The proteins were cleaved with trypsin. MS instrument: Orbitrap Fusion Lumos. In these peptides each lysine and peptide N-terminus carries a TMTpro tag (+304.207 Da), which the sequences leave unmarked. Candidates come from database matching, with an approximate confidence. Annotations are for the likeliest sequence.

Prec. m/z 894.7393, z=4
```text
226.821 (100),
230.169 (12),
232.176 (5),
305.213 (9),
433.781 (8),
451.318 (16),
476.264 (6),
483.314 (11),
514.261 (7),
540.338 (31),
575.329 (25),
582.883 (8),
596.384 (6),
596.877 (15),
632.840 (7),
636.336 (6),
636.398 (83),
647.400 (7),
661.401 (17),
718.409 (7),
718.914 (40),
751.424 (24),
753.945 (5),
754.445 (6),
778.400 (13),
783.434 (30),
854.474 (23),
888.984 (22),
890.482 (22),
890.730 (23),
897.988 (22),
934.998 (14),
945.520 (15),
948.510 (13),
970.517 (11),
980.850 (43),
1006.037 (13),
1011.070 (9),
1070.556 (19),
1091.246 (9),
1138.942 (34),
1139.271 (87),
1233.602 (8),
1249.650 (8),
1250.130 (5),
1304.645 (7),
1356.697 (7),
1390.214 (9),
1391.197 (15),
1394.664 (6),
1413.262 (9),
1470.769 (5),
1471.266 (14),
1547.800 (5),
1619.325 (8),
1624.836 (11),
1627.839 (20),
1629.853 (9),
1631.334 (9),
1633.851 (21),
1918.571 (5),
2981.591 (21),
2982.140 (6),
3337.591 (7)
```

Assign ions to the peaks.
mz,ion
451.318,y1
636.398,y3
751.424,y4
575.329,y7²⁺
632.840,y8²⁺
778.400,y10²⁺
934.998,y13²⁺
970.517,y14²⁺
1006.037,y15²⁺
1070.556,y16²⁺
433.781,b2²⁺
483.314,b3²⁺
540.338,b4²⁺
596.877,b5²⁺
661.401,b6²⁺
718.914,b7²⁺
783.434,b8²⁺
854.474,b10²⁺
897.988,b11²⁺
1011.070,b13²⁺
1413.262,b19²⁺
1470.769,b20²⁺
980.850,b20³⁺
888.984,b11-H2O²⁺
945.520,b12-H2O²⁺
890.482,precursor-NH3⁴⁺
514.261,int(DREI)
305.213,whole tag
890.730,precursor-NH3⁴⁺ isotope
1471.266,b20²⁺ isotope

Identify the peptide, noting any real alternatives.
EKVNLEDEAASIIYQDREIN(+0.98)GQK (99%)

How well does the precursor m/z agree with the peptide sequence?
theoretical_mz=894.7398; error=-0.5 ppm.

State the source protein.
Tail-specific protease (prc, Q6MP94), residues 328 to 350.

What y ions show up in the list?
y1, y3, y4, y7, y8, y10, y13, y14, y15 and y16.

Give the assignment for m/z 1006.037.
You are looking at y15²⁺ at m/z 1006.037, which corresponds to the last 15 residues (AASIIYQDREINGQK), charge 2+.